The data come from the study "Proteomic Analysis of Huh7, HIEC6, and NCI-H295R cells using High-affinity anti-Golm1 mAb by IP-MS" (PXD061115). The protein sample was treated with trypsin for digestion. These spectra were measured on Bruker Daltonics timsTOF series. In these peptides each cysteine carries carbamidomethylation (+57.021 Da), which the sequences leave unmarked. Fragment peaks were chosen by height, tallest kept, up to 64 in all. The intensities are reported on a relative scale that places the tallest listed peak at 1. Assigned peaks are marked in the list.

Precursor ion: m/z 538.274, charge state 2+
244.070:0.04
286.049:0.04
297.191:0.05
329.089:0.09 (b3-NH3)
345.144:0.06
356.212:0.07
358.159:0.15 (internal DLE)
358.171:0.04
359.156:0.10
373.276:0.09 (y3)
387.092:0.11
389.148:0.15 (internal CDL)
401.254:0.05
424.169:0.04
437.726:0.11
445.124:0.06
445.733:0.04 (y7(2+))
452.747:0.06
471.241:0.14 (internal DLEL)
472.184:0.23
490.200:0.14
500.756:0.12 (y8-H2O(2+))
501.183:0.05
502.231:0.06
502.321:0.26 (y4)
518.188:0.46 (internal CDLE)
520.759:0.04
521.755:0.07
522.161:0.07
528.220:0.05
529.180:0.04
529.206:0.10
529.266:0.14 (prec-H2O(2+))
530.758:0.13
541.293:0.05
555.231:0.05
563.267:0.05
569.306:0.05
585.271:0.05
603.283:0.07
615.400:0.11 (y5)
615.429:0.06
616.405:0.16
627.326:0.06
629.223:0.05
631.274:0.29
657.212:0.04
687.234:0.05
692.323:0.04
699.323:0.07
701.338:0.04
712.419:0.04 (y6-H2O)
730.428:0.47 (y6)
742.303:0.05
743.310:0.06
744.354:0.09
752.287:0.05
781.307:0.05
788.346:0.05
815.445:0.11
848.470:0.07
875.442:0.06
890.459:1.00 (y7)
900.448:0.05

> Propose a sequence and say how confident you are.
1. GQCDLELIK: very high, 99%

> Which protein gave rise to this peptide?
Clathrin heavy chain 2 (CLTCL1, P53675), residues 924 to 932.

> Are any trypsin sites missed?
No missed cleavages.